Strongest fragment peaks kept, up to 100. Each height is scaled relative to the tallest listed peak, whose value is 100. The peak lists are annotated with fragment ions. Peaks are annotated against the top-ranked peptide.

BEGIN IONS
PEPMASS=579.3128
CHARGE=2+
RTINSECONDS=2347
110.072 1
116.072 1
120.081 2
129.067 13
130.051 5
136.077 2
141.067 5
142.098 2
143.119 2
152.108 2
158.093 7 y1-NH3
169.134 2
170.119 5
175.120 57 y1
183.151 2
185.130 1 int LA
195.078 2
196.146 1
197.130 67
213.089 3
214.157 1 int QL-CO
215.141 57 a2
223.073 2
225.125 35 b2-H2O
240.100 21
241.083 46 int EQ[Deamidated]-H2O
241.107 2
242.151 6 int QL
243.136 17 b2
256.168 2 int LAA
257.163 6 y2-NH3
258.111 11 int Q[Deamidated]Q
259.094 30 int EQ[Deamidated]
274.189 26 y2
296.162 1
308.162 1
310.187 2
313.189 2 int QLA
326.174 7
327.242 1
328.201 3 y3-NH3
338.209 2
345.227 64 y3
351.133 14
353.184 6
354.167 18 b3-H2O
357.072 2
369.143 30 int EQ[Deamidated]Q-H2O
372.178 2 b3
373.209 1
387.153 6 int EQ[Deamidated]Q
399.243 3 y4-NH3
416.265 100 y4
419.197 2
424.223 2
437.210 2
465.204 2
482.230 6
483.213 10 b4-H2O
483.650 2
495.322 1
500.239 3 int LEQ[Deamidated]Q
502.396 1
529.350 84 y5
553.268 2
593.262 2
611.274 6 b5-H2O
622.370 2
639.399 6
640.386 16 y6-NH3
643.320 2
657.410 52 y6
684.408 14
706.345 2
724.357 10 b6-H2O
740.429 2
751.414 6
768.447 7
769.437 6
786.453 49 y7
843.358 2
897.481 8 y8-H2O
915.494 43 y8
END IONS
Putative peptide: ELEQ[Deamidated]QLAAVR
Match probability: 0.99
Mods: deamidation on Q4
Elemental formula: C49H84N14O18
Calculated monoisotopic mass: 1156.6088 Da
Precursor error: +1.9 ppm
Intensity explained: 76%
Species: Homo sapiens
Order taken from the database: E1-L2

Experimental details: organism=Homo sapiens. Protease used: trypsin. For these spectra the fragmentation method was HCD.